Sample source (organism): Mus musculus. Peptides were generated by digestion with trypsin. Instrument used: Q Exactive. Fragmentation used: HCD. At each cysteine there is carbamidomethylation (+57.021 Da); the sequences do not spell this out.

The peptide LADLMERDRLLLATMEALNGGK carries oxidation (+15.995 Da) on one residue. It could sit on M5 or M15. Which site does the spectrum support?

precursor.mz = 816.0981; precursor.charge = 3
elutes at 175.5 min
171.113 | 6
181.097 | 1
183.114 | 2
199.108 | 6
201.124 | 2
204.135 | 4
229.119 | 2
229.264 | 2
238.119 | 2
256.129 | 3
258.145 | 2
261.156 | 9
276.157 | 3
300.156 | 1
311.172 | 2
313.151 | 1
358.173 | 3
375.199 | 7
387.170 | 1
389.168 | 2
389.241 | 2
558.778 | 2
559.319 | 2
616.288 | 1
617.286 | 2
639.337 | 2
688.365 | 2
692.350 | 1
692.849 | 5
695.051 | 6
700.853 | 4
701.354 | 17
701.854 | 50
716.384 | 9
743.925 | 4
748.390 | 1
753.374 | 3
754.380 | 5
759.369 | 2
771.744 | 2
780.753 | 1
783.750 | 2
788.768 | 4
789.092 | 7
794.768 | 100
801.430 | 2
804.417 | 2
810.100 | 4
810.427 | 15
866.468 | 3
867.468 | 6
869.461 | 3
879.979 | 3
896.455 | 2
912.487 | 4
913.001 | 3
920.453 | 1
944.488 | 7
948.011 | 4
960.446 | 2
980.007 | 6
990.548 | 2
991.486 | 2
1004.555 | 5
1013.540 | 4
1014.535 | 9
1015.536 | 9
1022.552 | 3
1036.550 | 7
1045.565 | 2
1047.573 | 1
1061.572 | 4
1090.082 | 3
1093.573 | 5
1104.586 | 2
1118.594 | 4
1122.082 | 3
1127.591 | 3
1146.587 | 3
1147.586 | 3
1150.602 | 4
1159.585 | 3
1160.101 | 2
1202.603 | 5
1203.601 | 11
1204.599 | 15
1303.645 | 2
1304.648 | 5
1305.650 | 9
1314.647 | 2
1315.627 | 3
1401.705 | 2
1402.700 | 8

Modification site M5, peptide LADLM[Oxidation]ERDRLLLATMEALNGGK. Evidence: b9²⁺ at 558.778, y14²⁺ at 743.925 and y10 at 991.486. Fits M5. Does not fit M15.

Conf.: very strong
Fragment assignments:
- y2, 204.135
- y3, 261.156
- y4, 375.199
- y6, 559.319
- y7, 688.365
- y9, 920.453
- y10, 991.486
- y14²⁺, 743.925
- y19³⁺, 716.384
- b3, 300.156
- b8, 960.446
- b9²⁺, 558.778
- b16²⁺, 944.488
- b17²⁺, 980.007
- b18²⁺, 1036.550
- b19²⁺, 1093.573
- b20²⁺, 1122.082
- b21²⁺, 1150.602
- y4-NH3, 358.173
- b8-CH4SO, 896.455
- precursor-CH4SO³⁺, 794.768
- precursor-H2O³⁺, 810.100
- precursor-NH3³⁺, 810.427